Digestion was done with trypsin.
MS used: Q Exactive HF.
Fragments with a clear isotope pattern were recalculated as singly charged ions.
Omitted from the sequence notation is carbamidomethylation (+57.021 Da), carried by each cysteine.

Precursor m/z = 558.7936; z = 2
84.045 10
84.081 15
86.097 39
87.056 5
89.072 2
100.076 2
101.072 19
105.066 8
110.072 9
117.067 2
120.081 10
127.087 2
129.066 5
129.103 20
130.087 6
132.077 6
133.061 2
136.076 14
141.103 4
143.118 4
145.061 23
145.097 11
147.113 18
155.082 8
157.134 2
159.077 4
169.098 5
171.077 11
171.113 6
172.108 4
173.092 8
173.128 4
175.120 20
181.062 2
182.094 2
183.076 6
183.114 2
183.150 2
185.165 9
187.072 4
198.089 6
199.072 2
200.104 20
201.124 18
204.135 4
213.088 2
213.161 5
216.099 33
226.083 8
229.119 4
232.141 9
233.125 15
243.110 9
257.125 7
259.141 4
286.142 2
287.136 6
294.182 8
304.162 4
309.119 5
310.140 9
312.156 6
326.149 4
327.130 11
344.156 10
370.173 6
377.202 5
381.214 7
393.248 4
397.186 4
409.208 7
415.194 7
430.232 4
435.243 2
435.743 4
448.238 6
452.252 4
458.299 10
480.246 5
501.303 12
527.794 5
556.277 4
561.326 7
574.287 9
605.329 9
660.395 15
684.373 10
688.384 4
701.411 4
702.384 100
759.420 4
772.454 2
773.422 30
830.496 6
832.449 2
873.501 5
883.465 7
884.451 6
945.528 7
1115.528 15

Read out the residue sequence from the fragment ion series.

The neutral mass calculated from the precursor m/z 558.7936 and charge 2+ is 1115.573 Da.

From a start of water plus a proton (19.018), the y ions read from the C-terminal end:
y1 147.113: +128.095 = K
y2 294.182: +147.069 = F
y3 393.248: +99.066 = V
y5 605.329: +212.081 = tentatively D + P, order unknown
y6 702.384: +97.055 = P
y7 773.422: +71.038 = A
Spacing between the final y ion and MH+: 343.16 = an open gap

The b ladder begins at 1.007 (a proton) and is read from the N-terminus:
b2 145.061: +144.054 = tentatively G + S, order unknown
b3 216.099: +71.038 = A
b4 344.156: +128.057 = Q
b5 415.194: +71.038 = A

Together the steps give [144.054]AQAP[212.081]VFK, with each open stretch written as its mass.

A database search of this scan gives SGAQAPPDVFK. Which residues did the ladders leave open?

144.054: SG, 144.053 by calculation
212.081: PD, 212.080 by calculation
Calculated mass 1115.561 Da; observed 1115.573 Da.

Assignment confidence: 99%
Interpreted peaks:
m/z 147.11: y1
m/z 294.18: y2
m/z 393.25: y3
m/z 605.33: y5
m/z 702.38: y6
m/z 773.42: y7
m/z 145.06: b2
m/z 216.10: b3
m/z 344.16: b4
m/z 415.19: b5
m/z 129.10: y1-18
m/z 130.09: y1-17
m/z 684.37: y6-18
m/z 883.47: y8-18
m/z 884.45: y8-17
m/z 198.09: b3-18
m/z 326.15: b4-18
m/z 327.13: b4-17
m/z 397.19: b5-18
m/z 117.07: a2
m/z 257.13: internal GAQ
m/z 310.14: internal PPD
m/z 312.16: internal PDV
m/z 409.21: internal PPDV
m/z 556.28: internal PPDVF
m/z 84.05: imm(Q-17)
m/z 84.08: imm(K-17)
m/z 101.07: imm(Q)
m/z 120.08: imm(F)